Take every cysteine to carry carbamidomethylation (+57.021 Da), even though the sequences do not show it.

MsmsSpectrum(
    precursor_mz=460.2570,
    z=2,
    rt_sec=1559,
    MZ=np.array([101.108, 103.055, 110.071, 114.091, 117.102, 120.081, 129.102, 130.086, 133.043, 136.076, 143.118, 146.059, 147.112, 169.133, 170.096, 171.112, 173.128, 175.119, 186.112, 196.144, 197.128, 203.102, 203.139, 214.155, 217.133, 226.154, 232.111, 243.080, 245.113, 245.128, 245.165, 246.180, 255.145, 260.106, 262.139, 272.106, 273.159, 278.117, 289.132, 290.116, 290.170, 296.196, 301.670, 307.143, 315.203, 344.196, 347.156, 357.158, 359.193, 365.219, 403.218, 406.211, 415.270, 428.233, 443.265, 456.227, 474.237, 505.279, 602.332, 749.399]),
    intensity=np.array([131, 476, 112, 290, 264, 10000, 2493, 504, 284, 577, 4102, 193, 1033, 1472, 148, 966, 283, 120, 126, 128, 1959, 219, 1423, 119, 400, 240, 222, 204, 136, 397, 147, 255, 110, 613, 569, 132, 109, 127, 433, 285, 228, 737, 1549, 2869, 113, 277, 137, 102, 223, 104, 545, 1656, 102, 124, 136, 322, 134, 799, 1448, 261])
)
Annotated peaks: 147.112 y1 +K; 307.143 y2 +C; 406.211 y3 +V; 505.279 y4 +V; 602.332 y5 +P; 301.670 y5²⁺; 749.399 y6 +F; 171.112 b2 +GI; 129.102 y1-H2O; 130.086 y1-NH3; 289.132 y2-H2O; 290.116 y2-NH3; 143.118 a2; 169.133 PV-CO internal; 197.128 PV internal; 217.133 FP-CO internal; 232.111 VC-CO internal; 245.128 FP internal; 260.106 VC internal; 296.196 PVV internal; 344.196 FPV internal; 443.265 FPVV internal; 456.227 PVVC internal; 101.108 imm(K); 120.081 imm(F); 133.043 imm(C(cam))
Possible identities:
  GIFPVVCK: 0.99
PTMs: only the fixed ones
Formula: C43H70N10O10S
Precursor error: -0.3 ppm
Matched intensity: 81%
Backbone bonds with an ion: 6 of 7
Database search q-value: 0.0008
Source protein: Pyruvate kinase (PKM, A0A3Q2I196)
Position in protein: 534-541
Organism: Equus caballus
Neutral mass: 918.499 Da
Stretches of unproven order: G1-I2

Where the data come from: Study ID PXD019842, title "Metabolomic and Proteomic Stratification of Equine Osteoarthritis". Taxon: Equus caballus. Sample conditions: material: synovial fluid; extract: ProteoMiner depleted. Enzyme used for proteolysis: trypsin. The measurements were made on Q Exactive.